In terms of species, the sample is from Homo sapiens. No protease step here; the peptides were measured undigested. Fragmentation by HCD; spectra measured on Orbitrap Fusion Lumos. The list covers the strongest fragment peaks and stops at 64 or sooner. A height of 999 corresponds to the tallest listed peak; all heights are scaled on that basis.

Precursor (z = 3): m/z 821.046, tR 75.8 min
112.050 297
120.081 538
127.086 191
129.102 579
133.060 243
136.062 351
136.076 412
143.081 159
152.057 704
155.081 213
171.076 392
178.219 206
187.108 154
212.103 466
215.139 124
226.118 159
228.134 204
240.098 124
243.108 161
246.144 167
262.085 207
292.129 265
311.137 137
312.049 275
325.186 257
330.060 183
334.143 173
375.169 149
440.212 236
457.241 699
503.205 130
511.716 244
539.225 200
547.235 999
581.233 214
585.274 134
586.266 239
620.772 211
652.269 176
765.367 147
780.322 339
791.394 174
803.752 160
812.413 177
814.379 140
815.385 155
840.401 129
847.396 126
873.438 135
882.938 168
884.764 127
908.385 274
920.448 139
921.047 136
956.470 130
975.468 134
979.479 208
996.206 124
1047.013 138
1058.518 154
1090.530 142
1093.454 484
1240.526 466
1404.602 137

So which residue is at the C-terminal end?
The residue is asparagine (N).

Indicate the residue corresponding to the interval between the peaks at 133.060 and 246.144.
gap=113.084; residue=leucine or isoleucine (L/I); residue mass=113.084

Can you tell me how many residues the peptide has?
21 amino acid residues.

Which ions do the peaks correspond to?
mz,ion
133.060,y1
246.144,y2
457.241,y4
1058.518,y9
581.233,b5
652.269,b6
780.322,b7
908.385,b8
511.716,b9++
1093.454,b10
547.235,b10++
1240.526,b11
620.772,b11++
228.134,y2-H2O
440.212,y4-NH3
814.379,y7-NH3
503.205,b9-NH3++
815.385,precursor-NH3+++
212.103,int(PN)
243.108,int(QN)
262.085,int(NM[Oxidation])
292.129,int(YQ)
311.137,int(FY)
325.186,int(PNL)
375.169,int(LNM[Oxidation])
120.081,imm. F
136.076,imm. Y

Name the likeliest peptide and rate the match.
- AQHDEAQQNAFYQVLNM[Oxidation]PNLN [almost certain]

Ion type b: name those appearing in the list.
b5, b6, b7, b8, b9, b10 and b11.